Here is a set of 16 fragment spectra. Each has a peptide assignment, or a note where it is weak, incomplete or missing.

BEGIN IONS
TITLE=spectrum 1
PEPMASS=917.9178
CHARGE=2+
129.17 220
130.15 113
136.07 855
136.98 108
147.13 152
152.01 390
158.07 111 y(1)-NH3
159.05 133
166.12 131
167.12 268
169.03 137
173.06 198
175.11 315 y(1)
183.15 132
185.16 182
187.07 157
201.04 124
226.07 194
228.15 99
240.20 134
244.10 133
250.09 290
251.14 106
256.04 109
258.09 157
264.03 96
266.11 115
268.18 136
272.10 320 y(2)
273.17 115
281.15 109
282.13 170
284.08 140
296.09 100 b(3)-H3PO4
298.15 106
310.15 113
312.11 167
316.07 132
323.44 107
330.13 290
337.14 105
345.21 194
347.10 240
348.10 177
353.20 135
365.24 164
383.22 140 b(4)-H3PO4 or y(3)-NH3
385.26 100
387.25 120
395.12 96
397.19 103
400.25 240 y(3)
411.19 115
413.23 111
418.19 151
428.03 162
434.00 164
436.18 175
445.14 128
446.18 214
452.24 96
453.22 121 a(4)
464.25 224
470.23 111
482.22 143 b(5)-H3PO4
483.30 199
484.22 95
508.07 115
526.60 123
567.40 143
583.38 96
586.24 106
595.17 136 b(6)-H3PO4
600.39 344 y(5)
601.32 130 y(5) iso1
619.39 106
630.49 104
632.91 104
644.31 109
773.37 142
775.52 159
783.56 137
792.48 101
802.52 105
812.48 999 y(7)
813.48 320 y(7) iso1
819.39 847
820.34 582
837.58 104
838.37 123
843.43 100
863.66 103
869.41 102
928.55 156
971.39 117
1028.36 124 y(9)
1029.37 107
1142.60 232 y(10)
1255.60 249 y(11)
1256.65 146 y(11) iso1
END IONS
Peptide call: ES[Phospho]PSVLNTDPDAEKPR, 0.65 or ESPS[Phospho]VLNTDPDAEKPR, 0.30
Positional isomers that this scan does not fully resolve.
Protein's organism: Mus musculus

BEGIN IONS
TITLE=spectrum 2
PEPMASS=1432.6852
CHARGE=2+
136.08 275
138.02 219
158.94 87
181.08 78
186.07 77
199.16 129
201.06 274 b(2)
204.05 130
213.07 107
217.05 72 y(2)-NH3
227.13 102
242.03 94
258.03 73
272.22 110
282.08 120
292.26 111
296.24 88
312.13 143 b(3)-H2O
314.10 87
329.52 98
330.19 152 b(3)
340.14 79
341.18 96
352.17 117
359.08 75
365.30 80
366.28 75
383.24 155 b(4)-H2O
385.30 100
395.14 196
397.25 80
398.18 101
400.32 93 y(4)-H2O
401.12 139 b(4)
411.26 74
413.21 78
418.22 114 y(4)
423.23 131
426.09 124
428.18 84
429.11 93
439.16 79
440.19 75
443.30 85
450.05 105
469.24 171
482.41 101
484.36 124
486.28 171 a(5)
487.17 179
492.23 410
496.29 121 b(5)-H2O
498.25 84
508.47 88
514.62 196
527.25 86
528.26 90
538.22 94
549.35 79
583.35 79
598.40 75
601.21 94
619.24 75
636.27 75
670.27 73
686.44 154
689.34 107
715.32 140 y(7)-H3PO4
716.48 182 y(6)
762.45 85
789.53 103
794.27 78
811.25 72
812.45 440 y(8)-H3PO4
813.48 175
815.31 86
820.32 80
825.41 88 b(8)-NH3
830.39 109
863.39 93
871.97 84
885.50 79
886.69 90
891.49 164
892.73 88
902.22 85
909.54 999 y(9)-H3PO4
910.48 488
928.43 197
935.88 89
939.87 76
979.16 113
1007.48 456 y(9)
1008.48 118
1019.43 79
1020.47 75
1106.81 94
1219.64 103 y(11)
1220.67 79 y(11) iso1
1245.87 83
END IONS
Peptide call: EAEALLQSMGLTTDSPIVPPPMS[Phospho]PSSK picked at isotope +1, 0.85
Calculated monoisotopic mass: 2862.3432 Da
Share of listed intensity explained: 30%
Protein's organism: Mus musculus

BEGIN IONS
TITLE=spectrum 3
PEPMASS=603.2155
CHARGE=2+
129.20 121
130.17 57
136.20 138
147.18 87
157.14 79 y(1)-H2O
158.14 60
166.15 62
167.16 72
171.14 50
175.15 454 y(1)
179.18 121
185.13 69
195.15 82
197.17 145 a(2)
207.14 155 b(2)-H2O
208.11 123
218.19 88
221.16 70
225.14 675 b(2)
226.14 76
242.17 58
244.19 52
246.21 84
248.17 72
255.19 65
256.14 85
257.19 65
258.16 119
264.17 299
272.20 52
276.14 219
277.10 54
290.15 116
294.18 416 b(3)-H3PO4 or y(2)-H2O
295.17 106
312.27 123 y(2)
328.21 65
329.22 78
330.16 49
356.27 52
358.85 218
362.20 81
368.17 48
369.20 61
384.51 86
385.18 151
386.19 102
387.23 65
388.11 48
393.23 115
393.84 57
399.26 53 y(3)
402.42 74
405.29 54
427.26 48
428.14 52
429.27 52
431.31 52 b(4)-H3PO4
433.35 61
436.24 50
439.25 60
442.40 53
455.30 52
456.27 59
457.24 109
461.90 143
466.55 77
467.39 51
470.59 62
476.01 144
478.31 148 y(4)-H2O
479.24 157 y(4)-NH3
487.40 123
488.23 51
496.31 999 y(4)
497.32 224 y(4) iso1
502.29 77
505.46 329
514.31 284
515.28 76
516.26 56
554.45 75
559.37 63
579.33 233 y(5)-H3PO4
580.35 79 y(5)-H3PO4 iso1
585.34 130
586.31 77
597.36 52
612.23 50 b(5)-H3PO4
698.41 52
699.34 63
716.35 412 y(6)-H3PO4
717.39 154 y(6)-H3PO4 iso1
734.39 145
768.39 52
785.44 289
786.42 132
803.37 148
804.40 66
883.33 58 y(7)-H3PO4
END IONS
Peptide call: SHS[Phospho]HT[Phospho]PSHR, 0.75 or S[Phospho]HS[Phospho]HTPSHR, 0.15 or S[Phospho]HSHT[Phospho]PSHR, 0.05
Positional isomers that this scan does not fully resolve.
Protein's organism: Mus musculus

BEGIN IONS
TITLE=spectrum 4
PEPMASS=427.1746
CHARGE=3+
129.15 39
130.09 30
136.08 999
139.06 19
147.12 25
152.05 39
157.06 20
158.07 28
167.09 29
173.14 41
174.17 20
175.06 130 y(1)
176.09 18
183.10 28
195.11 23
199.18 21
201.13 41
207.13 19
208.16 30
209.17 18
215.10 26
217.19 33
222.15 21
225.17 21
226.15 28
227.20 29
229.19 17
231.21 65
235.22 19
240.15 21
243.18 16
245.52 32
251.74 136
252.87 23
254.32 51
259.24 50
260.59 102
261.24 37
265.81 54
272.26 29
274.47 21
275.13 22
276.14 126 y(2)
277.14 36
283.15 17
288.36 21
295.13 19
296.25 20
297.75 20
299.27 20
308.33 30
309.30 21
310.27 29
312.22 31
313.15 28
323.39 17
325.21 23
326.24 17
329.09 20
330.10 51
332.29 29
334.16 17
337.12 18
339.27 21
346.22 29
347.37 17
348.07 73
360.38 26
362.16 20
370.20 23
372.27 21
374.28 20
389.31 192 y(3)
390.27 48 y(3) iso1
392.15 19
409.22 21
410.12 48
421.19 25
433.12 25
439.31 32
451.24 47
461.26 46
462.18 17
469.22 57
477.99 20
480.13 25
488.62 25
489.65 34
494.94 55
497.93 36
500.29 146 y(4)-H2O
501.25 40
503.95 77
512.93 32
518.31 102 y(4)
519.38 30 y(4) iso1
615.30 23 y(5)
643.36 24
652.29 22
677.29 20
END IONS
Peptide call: SS[Phospho]RSS[Phospho]PELTR, 0.45 or S[Phospho]SRSS[Phospho]PELTR, 0.30 or SS[Phospho]RS[Phospho]SPELTR, 0.10 or S[Phospho]SRS[Phospho]SPELTR, 0.10
Positional isomers that this scan does not fully resolve.
Protein's organism: Mus musculus

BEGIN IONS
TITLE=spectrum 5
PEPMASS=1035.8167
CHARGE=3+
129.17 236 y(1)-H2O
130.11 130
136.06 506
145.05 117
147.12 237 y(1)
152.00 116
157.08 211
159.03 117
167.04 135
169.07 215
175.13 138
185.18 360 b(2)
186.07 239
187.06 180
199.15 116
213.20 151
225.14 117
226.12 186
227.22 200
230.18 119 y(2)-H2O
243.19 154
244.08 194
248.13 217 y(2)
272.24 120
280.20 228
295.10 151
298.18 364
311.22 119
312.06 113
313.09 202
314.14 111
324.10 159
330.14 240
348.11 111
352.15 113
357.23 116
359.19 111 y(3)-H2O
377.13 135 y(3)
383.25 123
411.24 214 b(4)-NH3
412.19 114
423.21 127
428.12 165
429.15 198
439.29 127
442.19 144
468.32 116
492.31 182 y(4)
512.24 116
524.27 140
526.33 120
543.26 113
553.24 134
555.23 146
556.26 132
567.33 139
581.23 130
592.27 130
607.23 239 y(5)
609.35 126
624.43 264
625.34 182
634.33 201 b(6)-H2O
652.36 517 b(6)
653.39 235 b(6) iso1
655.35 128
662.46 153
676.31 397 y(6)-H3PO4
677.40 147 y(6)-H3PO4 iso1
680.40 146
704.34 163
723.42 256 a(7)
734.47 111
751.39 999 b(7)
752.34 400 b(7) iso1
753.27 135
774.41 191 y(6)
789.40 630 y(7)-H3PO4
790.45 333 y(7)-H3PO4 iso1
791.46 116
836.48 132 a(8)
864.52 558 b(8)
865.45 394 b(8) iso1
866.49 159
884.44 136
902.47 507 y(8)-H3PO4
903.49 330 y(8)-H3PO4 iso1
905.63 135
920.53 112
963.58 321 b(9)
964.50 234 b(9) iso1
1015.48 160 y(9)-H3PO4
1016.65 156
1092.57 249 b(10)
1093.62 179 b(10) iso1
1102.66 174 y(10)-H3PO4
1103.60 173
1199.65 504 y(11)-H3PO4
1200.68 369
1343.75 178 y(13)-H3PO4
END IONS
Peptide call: ALQDSHVIVEGGSGEGQGSPSLLLS[Phospho]DDETK, 0.95
Calculated monoisotopic mass: 3104.4187 Da
Mass error: +3.1 ppm
Share of listed intensity explained: 49%
Protein's organism: Mus musculus

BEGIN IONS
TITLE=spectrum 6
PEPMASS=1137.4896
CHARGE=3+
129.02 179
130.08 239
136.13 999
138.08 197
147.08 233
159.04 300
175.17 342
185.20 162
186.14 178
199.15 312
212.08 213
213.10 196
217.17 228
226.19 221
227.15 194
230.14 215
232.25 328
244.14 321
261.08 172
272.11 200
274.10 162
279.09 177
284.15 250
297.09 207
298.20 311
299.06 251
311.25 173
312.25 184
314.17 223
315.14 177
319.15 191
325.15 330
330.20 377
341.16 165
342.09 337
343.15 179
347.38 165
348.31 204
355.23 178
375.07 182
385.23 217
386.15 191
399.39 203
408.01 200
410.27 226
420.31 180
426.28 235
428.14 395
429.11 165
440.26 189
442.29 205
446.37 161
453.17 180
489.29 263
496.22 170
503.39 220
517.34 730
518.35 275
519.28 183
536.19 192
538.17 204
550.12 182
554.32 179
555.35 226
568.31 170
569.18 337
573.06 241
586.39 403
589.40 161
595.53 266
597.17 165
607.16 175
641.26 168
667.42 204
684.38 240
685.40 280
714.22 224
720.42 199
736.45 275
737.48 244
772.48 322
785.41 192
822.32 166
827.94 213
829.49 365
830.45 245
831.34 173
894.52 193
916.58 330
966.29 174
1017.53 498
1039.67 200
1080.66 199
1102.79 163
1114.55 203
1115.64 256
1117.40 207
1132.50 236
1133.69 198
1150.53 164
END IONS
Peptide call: no peptide assigned

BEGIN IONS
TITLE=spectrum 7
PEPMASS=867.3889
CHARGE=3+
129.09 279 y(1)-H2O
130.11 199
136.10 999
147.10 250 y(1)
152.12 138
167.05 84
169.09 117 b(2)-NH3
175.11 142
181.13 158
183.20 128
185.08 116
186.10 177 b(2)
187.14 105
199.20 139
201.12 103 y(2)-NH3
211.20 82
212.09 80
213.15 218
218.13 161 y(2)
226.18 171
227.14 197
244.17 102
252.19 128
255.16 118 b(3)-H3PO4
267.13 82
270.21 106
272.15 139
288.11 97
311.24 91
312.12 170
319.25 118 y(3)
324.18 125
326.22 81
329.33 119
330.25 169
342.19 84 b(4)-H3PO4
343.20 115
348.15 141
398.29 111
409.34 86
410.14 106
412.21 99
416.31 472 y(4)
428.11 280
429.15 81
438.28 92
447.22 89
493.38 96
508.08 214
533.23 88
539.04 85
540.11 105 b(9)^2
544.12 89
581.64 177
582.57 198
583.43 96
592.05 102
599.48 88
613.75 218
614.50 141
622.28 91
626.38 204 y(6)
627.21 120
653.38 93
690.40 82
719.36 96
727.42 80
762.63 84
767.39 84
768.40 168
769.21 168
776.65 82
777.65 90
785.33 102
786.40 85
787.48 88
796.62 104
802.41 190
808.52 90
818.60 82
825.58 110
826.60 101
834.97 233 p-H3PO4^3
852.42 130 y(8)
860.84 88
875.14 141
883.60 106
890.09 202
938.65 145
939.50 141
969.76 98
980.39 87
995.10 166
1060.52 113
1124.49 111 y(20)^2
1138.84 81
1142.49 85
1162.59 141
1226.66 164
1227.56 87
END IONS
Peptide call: KGS[Phospho]SEES[Phospho]VDEDRGLVPEPLPTAK, 0.55 or KGSS[Phospho]EES[Phospho]VDEDRGLVPEPLPTAK, 0.25 or KGS[Phospho]S[Phospho]EESVDEDRGLVPEPLPTAK, 0.20
Positional isomers that this scan does not fully resolve.
Protein's organism: Mus musculus

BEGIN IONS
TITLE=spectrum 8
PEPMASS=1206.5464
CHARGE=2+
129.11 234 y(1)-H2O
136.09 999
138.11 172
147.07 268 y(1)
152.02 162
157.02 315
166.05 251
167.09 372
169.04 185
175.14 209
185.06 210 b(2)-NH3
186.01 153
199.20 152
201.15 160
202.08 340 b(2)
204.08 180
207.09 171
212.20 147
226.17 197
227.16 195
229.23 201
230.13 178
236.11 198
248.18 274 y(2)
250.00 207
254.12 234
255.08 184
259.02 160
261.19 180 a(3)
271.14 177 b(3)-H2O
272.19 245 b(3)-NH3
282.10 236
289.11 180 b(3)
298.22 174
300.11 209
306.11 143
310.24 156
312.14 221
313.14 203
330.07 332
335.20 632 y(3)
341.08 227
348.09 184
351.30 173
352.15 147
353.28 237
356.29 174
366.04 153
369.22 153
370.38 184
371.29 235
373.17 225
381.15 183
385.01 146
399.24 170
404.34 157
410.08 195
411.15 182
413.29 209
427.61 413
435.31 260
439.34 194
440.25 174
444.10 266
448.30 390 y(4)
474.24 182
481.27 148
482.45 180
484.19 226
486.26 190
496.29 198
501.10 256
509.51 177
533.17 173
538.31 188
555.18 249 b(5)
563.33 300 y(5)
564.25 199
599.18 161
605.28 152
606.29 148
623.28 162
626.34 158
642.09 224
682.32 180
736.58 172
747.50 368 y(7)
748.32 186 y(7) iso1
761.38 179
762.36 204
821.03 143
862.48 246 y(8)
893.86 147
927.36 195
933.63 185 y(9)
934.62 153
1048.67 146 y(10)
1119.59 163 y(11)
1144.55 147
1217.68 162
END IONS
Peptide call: SNSVS[Phospho]PSPSLEQADADALDISTK, 0.45 or SNSVSPSPS[Phospho]LEQADADALDISTK, 0.35 or SNSVSPS[Phospho]PSLEQADADALDISTK, 0.15
Positional isomers that this scan does not fully resolve.
Protein's organism: Mus musculus

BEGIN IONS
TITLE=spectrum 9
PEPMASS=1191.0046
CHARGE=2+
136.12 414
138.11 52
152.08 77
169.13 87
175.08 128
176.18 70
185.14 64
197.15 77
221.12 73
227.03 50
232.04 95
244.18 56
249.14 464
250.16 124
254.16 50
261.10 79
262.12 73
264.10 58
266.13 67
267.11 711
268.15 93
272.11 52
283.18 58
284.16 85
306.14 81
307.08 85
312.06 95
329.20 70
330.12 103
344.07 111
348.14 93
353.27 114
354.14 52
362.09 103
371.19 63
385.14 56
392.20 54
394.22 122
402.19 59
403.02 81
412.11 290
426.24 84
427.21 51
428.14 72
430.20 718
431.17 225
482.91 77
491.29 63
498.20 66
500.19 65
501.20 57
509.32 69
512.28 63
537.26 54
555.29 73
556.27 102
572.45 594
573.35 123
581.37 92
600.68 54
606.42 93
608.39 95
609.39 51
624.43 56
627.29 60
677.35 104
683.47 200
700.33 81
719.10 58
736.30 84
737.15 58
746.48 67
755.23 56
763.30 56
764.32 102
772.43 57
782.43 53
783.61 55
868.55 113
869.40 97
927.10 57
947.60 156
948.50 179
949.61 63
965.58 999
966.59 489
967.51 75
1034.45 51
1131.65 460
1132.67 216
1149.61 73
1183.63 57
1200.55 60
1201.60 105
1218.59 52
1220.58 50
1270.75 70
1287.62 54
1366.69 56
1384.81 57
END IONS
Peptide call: unassigned

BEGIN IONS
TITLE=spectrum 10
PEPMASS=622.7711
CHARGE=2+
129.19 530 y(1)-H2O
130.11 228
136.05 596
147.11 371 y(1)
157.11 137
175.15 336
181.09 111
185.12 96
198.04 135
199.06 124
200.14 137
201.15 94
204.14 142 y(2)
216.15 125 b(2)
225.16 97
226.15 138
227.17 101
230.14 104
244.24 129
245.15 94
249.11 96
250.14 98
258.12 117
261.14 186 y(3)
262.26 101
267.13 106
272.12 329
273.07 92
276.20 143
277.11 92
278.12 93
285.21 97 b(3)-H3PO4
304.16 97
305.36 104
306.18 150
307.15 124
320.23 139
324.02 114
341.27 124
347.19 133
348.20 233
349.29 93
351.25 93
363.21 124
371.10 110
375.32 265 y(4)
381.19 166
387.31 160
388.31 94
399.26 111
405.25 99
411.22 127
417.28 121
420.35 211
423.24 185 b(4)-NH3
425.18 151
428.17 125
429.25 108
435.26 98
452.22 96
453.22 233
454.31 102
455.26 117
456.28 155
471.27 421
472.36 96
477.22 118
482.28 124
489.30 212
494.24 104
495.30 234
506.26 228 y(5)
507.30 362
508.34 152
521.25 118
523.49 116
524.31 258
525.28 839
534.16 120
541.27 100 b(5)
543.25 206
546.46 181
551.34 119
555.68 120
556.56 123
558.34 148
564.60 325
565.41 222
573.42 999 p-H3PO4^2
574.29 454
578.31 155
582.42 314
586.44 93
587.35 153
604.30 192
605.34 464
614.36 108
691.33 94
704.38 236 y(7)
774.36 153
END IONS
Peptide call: KSS[Phospho]GTPTMNGGK, 0.50 or KSSGT[Phospho]PTMNGGK, 0.40 or KS[Phospho]SGTPTMNGGK, 0.10
Positional isomers that this scan does not fully resolve.
Protein's organism: Mus musculus

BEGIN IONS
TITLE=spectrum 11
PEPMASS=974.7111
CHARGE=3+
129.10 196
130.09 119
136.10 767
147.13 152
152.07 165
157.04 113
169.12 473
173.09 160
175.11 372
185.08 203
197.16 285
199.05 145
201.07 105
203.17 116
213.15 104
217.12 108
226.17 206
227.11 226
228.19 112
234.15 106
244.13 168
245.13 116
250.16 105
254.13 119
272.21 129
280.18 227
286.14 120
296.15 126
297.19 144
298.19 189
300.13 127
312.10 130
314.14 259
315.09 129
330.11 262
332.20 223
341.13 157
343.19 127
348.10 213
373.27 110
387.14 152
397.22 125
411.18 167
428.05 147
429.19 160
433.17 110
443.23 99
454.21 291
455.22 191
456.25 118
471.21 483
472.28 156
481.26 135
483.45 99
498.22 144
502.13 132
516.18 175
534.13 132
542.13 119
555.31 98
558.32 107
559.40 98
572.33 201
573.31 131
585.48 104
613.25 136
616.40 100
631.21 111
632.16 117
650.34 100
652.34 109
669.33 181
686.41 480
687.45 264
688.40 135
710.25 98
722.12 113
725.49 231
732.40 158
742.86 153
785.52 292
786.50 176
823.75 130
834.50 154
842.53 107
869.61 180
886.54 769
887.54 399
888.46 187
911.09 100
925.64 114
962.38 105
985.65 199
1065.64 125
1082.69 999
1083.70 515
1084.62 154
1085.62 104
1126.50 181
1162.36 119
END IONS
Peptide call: unidentified

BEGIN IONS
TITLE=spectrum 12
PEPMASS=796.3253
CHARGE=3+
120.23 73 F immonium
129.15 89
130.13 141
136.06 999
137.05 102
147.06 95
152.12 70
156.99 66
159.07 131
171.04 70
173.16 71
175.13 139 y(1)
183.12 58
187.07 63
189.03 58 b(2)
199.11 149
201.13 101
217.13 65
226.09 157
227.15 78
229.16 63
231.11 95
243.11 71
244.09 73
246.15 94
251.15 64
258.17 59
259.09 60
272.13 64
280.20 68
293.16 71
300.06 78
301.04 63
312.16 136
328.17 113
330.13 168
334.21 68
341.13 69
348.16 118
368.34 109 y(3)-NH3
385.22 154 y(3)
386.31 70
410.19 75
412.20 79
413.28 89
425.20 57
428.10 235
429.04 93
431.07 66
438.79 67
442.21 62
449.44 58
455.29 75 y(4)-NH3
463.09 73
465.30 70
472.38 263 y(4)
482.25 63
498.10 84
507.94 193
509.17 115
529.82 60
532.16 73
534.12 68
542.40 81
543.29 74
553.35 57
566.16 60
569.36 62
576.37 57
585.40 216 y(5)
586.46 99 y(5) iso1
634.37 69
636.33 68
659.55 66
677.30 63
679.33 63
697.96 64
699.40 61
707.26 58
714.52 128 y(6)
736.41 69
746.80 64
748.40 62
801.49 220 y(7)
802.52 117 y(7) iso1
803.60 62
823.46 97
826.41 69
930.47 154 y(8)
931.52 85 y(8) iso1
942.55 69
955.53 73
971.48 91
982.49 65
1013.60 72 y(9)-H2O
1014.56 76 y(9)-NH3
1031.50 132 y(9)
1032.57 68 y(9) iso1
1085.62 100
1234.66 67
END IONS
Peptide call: STEES[Phospho]LS[Phospho]EDAFTESELSPIR, 0.25 or ST[Phospho]EESLS[Phospho]EDAFTESELSPIR, 0.15 or ST[Phospho]EES[Phospho]LSEDAFTESELSPIR, 0.15 or S[Phospho]TEES[Phospho]LSEDAFTESELSPIR, 0.10
Positional isomers that this scan does not fully resolve.

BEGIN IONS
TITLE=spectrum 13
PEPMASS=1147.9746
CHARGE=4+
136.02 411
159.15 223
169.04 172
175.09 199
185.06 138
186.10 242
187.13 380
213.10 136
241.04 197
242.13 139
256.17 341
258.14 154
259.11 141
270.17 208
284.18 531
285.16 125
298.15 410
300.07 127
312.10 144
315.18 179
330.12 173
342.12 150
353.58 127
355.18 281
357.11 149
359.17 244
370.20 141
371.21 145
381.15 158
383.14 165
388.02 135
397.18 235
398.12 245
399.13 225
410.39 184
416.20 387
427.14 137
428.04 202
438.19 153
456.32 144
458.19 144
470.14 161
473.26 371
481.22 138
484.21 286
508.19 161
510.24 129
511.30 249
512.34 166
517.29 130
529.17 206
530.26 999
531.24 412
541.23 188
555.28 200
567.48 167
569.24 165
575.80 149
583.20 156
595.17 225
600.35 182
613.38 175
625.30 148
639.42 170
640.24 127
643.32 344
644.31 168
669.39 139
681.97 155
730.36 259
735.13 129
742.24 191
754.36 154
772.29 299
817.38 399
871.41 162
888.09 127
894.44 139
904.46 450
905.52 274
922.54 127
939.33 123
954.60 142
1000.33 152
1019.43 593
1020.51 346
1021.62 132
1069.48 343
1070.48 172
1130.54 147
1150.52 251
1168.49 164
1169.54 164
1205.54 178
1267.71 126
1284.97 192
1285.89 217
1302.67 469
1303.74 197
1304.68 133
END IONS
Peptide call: no confident match

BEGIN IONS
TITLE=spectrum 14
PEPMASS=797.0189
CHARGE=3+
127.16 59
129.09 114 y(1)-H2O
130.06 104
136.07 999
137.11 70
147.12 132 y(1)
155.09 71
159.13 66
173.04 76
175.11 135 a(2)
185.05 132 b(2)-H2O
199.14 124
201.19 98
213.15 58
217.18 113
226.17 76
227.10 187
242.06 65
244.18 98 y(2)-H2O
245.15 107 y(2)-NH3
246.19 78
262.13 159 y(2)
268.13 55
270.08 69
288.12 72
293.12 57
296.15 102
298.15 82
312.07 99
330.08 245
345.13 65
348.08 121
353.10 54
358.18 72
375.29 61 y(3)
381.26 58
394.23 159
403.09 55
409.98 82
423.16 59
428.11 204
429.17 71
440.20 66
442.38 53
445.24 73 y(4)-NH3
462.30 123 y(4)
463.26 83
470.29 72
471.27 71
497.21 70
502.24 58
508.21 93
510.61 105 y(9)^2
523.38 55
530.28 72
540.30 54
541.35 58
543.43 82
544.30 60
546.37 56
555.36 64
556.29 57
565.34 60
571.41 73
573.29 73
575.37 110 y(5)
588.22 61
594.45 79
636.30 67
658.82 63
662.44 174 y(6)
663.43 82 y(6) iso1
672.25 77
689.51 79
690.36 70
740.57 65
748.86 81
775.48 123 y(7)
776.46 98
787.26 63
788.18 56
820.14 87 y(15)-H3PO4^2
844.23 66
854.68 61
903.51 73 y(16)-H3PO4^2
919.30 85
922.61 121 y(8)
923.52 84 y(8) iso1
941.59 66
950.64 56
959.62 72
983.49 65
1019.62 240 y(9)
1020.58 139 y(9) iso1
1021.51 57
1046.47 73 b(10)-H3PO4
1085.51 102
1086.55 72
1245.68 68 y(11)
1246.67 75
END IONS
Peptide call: DSGPES[Phospho]PGRT[Phospho]PEPFLSLSLDK, 0.55 or DS[Phospho]GPESPGRT[Phospho]PEPFLSLSLDK, 0.30 or DS[Phospho]GPES[Phospho]PGRTPEPFLSLSLDK, 0.10
Positional isomers that this scan does not fully resolve.
Protein's organism: Mus musculus

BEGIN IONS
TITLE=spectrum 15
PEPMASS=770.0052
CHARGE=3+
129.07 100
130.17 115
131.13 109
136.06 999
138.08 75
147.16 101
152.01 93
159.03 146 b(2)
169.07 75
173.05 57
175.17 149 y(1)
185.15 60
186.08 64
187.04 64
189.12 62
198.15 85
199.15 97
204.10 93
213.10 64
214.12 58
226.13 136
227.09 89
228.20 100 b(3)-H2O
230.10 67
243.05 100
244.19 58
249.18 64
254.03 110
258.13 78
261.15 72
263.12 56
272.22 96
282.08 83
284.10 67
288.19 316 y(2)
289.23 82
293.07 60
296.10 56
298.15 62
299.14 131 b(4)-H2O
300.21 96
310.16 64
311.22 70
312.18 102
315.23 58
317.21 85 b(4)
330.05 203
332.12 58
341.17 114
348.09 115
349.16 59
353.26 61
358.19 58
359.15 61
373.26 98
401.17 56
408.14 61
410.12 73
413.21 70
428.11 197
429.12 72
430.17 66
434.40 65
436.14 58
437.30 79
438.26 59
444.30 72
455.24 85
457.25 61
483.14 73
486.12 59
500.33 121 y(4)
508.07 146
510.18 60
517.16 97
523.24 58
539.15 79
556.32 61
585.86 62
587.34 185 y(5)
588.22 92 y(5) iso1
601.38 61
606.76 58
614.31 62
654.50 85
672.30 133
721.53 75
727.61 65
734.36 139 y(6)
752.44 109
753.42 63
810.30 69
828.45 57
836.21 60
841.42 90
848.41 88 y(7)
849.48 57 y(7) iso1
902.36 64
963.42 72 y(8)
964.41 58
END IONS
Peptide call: SASAISSDSISTS[Phospho]ADNFSPDLR, 0.35 or SASAISSDSIS[Phospho]TSADNFSPDLR, 0.25 or SASAISSDSIST[Phospho]SADNFSPDLR, 0.15 or SASAISSDS[Phospho]ISTSADNFSPDLR, 0.15
Positional isomers that this scan does not fully resolve.
Protein's organism: Mus musculus

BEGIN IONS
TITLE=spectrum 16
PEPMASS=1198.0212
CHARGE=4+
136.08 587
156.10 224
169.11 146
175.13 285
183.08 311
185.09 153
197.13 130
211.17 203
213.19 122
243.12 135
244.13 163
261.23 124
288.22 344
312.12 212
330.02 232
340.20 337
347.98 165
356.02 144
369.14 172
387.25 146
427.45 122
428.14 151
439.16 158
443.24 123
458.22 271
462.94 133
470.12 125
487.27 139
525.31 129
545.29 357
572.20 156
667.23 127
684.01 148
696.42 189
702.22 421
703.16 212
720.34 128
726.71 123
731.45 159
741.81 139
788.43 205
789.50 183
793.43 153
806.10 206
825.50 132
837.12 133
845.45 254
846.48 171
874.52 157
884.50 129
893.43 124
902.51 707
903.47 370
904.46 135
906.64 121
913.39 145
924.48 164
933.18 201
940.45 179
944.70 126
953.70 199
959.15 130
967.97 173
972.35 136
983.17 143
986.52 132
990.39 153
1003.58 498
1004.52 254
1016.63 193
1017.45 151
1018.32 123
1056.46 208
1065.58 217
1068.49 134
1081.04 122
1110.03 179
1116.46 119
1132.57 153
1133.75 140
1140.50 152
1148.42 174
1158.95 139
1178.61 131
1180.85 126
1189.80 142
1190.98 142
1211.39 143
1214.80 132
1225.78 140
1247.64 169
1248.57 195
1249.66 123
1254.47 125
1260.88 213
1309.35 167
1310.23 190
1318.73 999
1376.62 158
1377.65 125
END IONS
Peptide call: not identified

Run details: The sample originates from Mus musculus. Acquisition instrument: Orbitrap Fusion Lumos. Expect fragment mass errors of up to 0.5 m/z.